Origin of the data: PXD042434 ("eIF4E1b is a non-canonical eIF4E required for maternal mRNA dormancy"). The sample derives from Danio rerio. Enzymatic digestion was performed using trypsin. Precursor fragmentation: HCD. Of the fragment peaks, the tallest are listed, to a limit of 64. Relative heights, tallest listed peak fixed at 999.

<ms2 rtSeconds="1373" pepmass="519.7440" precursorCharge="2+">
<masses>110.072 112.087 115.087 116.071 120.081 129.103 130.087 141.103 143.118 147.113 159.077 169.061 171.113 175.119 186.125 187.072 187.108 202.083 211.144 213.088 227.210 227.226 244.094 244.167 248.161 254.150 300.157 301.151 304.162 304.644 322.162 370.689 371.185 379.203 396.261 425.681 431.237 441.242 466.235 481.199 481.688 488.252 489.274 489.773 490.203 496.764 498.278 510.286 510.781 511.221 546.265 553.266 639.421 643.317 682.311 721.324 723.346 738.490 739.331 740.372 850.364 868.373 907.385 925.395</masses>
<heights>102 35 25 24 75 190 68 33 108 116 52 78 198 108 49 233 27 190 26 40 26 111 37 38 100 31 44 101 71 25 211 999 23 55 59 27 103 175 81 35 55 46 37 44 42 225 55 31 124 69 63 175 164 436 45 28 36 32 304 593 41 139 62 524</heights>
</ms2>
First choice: LGEGESSMTK
P(correct): 0.99
Formula: C41H71N11O18S; Precursor mass error: +3.4 ppm; Matched intensity: 31%; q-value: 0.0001; Protein's organism: Danio rerio; Neutral mass: 1037.473 Da; Order not shown by the fragments: none
Assignments: y1-H2O at 129.103, y1-NH3 at 130.087, a2 at 143.118, y1 at 147.113, b2 at 171.113, int GEG at 244.094, y2 at 248.161, b3 at 300.157, y3 at 379.203, y8-H2O^2+ at 425.681, y4 at 466.235, y5 at 553.266, y6 at 682.311, y7-H2O at 721.324, y7 at 739.331, y8-H2O at 850.364, y8 at 868.373, y9-H2O at 907.385, y9 at 925.395
Probable second peptide in the scan: EGIPPDQQR, charge 2, m/z 520.26; its peaks: y1 at 175.119, b2 at 187.072, y3 at 431.237, y4 at 546.265, y5 at 643.317, y6 at 740.372